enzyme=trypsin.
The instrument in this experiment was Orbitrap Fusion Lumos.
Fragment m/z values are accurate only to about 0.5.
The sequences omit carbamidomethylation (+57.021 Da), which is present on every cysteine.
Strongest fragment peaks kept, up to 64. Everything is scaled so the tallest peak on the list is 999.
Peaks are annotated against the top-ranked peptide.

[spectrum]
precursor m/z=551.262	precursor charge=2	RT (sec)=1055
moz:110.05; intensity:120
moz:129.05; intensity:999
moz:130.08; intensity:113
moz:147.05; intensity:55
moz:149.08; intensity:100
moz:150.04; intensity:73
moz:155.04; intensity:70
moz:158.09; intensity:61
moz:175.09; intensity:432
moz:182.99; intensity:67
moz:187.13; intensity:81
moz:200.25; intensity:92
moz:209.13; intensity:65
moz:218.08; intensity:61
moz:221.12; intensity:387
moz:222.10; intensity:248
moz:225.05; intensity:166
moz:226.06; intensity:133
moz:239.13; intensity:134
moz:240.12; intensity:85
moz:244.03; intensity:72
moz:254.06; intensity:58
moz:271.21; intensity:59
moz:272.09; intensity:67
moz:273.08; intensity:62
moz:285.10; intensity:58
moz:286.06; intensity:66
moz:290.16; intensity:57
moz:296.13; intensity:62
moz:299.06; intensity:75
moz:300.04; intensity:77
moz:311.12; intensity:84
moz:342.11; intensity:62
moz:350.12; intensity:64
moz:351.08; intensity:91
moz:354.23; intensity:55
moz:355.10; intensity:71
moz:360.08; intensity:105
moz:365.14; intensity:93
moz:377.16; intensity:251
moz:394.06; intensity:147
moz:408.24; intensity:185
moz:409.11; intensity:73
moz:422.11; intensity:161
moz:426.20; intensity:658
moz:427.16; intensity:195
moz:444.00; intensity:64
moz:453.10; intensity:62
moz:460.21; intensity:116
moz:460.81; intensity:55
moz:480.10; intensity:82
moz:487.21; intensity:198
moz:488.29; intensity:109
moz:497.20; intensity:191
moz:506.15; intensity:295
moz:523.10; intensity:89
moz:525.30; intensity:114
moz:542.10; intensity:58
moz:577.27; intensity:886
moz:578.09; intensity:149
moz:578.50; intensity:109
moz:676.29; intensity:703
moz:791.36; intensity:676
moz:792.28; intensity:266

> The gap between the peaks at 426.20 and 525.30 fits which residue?
The step is 99.10; valine (V) has residue mass 99.07 and matches it.

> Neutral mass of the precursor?
Result 1100.509 Da; calc: (m/z − 1.00728) × 2.

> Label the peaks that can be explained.
175.09 is y(1); 290.16 is y(2); 377.16 is y(3); 506.15 is y(4); 577.27 is y(5); 676.29 is y(6); 791.36 is y(7); 460.21 is y(8)(2+); 182.99 is b(2); 311.12 is b(3); 426.20 is b(4); 525.30 is b(5); 158.09 is y(1)-NH3; 272.09 is y(2)-H2O; 408.24 is b(4)-H2O; 155.04 is a(2); 427.16 is b(4) iso1; 578.09 is y(5) iso1; 792.28 is y(7) iso1

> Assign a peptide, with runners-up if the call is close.
[Gln->pyro-Glu]-QAKDVAESDR, 99%

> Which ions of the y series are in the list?
y1, y2, y3, y4, y5, y6, y7 and y8.

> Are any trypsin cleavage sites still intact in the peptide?
The peptide has 1, after K3.